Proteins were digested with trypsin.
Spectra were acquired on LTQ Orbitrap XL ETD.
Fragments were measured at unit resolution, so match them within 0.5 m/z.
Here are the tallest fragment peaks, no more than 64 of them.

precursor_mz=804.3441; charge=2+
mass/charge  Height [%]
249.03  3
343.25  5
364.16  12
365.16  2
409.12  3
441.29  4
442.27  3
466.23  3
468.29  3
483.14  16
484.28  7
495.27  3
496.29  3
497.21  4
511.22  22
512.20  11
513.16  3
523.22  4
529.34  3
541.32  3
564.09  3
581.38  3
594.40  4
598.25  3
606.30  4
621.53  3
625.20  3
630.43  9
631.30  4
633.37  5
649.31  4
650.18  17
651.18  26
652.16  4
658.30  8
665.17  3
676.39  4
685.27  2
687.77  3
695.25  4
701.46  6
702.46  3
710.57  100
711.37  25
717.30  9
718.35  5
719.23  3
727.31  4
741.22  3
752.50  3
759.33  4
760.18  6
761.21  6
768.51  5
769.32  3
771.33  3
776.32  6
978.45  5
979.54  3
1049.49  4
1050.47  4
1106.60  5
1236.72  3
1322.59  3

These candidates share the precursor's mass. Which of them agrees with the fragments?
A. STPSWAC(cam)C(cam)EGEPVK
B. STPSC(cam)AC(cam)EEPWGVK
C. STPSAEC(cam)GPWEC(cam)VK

Choose A, STPSWAC(cam)C(cam)EGEPVK. Looking at matched b and y ions, we get 9 for A, 3 for B and 3 for C.

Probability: 0.99
Peak annotations:
* 343.25 = y3
* 511.22 = y5-H2O
* 529.34 = y5
* 541.32 = b5-H2O
* 630.43 = b6
* 631.30 = b6 iso1
* 658.30 = y6
* 710.57 = y12++
* 978.45 = y8
* 979.54 = y8 iso1
* 1049.49 = y9
* 1322.59 = y11